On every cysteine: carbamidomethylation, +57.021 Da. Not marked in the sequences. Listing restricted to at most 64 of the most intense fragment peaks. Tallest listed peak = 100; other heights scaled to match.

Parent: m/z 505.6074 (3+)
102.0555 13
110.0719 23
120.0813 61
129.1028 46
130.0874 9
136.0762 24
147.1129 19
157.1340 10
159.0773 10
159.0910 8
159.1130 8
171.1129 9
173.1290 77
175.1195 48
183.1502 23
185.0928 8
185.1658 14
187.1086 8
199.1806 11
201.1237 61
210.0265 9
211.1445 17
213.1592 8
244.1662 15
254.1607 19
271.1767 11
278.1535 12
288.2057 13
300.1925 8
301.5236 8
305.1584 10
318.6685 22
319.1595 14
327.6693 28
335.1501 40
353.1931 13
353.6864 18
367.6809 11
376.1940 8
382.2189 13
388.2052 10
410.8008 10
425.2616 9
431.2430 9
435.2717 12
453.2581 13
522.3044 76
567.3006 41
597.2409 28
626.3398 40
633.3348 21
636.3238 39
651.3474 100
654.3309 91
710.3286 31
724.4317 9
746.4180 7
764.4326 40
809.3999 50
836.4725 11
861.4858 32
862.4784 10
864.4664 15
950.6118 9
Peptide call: RPQANSPLESFIR - 99%
Calculated mass: 1513.8001 Da
Mass error: +0.2 ppm
Explained intensity: 58%
Bond coverage: 11 of 12
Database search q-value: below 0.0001
Observed mass: 1513.800 Da
Residues whose order the peaks leave open: R1-P2
Matched peaks:
- 175.1195: y1
- 288.2057: y2
- 435.2717: y3
- 522.3044: y4
- 651.3474: y5
- 764.4326: y6
- 861.4858: y7
- 431.2430: y7 2+
- 254.1607: b2
- 382.2189: b3
- 453.2581: b4
- 567.3006: b5
- 654.3309: b6
- 327.6693: b6 2+
- 376.1940: b7 2+
- 864.4664: b8
- 271.1767: y2-NH3
- 633.3348: y5-H2O
- 746.4180: y6-H2O
- 636.3238: b6-H2O
- 318.6685: b6-H2O 2+
- 319.1595: b6-NH3 2+
- 367.6809: b7-NH3 2+
- 425.2616: a4
- 626.3398: a6
- 836.4725: a8
- 183.1502: int(PL-CO)
- 185.0928: int(SP)
- 211.1445: int(PL)
- 102.0555: E immonium
- 120.0813: F immonium

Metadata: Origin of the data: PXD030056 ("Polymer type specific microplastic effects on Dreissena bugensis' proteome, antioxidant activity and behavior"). Species of origin: Dreissena rostriformis bugensis. Sample details: material: digestive gland. Proteins were proteolysed with trypsin. Mass spectrometer: Q Exactive HF-X.